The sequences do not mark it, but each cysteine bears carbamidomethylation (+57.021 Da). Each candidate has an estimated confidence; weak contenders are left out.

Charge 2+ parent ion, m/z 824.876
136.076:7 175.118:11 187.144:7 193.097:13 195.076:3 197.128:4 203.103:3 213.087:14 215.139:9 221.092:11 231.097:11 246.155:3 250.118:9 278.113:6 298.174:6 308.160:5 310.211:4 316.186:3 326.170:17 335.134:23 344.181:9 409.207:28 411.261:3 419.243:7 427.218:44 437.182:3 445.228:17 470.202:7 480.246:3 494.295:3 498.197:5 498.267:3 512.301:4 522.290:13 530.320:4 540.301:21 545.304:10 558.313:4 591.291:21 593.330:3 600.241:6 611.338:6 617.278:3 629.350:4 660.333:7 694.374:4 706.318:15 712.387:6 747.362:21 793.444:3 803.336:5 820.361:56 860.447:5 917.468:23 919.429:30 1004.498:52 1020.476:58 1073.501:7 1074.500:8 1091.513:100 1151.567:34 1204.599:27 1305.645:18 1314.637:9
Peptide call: GYNYFSGLSDGEIAR, 0.90
Mods: none; Theoretical neutral mass: 1647.7529 Da; Matched intensity: 27%; Cleavages seen: 11 of 14; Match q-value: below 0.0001; Neutral mass: 1647.737 Da; Stretches of unproven order: G1-Y2, G11-I13
Interpreted peaks: y1 +R 175.118; y2 +A 246.155; y5 +GEI 545.304; y6 +D 660.333; y7 +S 747.362; y8 +L 860.447; y9 +G 917.468; y10 +S 1004.498; y11 +F 1151.567; y12 +Y 1314.637; b2 +GY 221.092; b3 +N 335.134; b4 +Y 498.197; a2 193.097; a4 470.202; Imm-Y 136.076

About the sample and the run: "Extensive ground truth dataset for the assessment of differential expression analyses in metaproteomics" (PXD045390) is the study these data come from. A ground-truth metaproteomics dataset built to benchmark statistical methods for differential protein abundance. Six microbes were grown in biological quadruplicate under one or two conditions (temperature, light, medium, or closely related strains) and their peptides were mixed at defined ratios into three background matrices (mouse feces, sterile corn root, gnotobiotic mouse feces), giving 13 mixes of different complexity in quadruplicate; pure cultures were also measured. Cleavage enzyme: trypsin. Which instrument and fragmentation? Orbitrap Exploris 480 and HCD.